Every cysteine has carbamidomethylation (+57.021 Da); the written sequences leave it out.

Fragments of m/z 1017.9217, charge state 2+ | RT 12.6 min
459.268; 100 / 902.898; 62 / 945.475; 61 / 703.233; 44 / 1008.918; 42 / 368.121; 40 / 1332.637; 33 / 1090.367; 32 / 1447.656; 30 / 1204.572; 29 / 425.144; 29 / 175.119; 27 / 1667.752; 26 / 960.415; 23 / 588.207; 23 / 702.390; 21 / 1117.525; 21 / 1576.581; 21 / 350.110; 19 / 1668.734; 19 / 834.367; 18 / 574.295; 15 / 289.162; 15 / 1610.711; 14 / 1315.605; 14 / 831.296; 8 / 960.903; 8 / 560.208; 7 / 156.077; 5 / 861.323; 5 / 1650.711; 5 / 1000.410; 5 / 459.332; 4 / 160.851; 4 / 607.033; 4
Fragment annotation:
175.12,y1
289.16,y2
459.27,y4
574.30,y5
702.39,y6
945.48,y9
1117.53,y11
1204.57,y12
1447.66,y14
1610.71,y15
834.37,y16++
902.90,y17++
960.42,y18++
368.12,b3
425.14,b4
588.21,b5
703.23,b6
831.30,b7
1090.37,b10
1576.58,b15
1315.61,y13-NH3
1650.71,y16-NH3
350.11,b3-H2O
560.21,a5
1008.92,p-H2O++
Call: DDHGYDQSGDGGEKDGINR, confident, 99%
Modifications: none | Elemental formula: C80H119N27O36 | Calculated monoisotopic mass: 2033.8311 Da | Error: -1.1 ppm | Matched intensity: 86% | Backbone bonds with an ion: 14 of 18 | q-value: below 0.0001 | Protein: TonB-dependent receptor (Pden_1368, A1B1S5) | Taxon: Paracoccus denitrificans | Order not fixed by the main ion series: G9-D10, G11-E13, G16-I17

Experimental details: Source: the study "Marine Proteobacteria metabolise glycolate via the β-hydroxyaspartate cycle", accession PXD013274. The sample is from Paracoccus denitrificans PD1222. Experimental condition: strain: PD1222; material: cells; time: mid-exponential phase; extract: SDS lysate, tryptic peptides (SP3). Protease used: trypsin. Source instrument: Q Exactive.